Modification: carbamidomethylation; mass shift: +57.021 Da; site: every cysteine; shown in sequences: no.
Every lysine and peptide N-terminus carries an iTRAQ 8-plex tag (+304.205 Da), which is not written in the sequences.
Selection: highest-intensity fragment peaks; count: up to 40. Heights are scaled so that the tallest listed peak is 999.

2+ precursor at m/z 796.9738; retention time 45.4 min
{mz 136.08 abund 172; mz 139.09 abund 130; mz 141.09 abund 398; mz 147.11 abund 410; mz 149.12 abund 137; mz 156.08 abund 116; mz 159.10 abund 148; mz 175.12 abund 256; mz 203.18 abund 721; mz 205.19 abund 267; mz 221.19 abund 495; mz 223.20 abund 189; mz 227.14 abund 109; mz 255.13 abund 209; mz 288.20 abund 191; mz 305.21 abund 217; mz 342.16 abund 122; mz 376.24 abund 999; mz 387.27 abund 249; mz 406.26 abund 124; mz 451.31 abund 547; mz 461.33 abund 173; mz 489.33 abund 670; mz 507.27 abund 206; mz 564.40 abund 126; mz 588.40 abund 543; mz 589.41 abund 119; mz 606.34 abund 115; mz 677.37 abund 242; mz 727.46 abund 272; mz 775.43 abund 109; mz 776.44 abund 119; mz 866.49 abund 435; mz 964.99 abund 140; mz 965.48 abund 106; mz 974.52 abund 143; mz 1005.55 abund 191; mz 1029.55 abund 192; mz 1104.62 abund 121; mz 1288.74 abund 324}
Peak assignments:
451.31,y1 +K
564.40,y2 +I
727.46,y3 +Y
1005.55,y5 +YD
1104.62,y6 +V
376.24,b1 +A
489.33,b2 +L
588.40,b3 +V
866.49,b5 +YD
1029.55,b6 +Y
461.33,a2
136.08,imm Y
Best candidate: ALVYDYIK
Conf.: high
PTMs: only the fixed ones; Mass error: -6.6 ppm; Explained intensity: 42%; Bond coverage: 6 of 7; Species: Penaeus vannamei; Order not fixed by the main ion series: Y4-D5

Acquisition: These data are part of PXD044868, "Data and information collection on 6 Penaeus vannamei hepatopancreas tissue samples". Biological source: Penaeus vannamei. Conditions of this sample: material: hepatopancreas; treatment: white spot syndrome virus infection; time: 12 h post infection. The digesting enzyme was trypsin. Spectrometer: Q Exactive HF.